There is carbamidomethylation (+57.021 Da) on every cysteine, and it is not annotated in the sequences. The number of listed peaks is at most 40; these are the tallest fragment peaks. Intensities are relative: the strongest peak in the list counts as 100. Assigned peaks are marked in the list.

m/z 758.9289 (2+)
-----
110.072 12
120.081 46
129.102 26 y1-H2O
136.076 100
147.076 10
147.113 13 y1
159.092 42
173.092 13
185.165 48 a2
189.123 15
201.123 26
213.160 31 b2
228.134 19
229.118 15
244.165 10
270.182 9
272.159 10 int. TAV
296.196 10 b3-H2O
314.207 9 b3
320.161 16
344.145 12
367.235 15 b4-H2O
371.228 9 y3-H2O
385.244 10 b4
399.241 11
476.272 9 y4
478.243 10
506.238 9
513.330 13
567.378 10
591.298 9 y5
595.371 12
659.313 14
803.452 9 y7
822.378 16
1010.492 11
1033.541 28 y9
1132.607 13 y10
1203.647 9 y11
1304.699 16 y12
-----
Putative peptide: VITAVTEVLDSEIK, firm
Modified residues: none
Chemical formula: C67H117N15O24
Monoisotopic mass: 1515.8396 Da
Mass error: +2.4 ppm
Share of listed intensity explained: 38%
Bonds covered: 8 of 13
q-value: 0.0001
Measured neutral mass: 1515.843 Da
Stretches of unproven order: V1-I2, T6-E7, V8-L9, S11-I13

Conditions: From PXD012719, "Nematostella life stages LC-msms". Material from Nematostella vectensis was analysed. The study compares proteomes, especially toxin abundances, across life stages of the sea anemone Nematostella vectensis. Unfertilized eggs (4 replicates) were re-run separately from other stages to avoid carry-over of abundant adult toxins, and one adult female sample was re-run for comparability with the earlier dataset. Digest: trypsin. The instrument was Q Exactive, and the fragmentation method was HCD.